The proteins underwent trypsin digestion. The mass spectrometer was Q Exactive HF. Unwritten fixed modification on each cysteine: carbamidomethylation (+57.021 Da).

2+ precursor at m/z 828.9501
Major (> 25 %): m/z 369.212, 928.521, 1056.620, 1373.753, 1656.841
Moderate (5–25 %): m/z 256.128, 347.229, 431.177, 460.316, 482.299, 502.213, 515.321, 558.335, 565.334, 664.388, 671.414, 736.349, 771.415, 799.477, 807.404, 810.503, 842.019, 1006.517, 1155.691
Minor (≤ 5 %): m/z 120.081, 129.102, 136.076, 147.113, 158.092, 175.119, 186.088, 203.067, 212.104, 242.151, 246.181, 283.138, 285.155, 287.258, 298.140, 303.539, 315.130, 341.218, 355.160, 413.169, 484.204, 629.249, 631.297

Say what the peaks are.
175.119 y1, 558.335 y5, 671.414 y6, 799.477 y7, 928.521 y8, 1056.620 y9, 1155.691 y10, 203.067 b2, 431.177 b4, 502.213 b5, 158.092 y1-NH3, 298.140 b3-H2O, 413.169 b4-H2O, 484.204 b5-H2O, 242.151 internal QL

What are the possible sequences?
#1 DSLDAVKEQLAAQLR, probability 0.99

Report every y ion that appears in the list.
y1, y5, y6, y7, y8, y9 and y10.

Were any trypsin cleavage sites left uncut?
1, located after K7.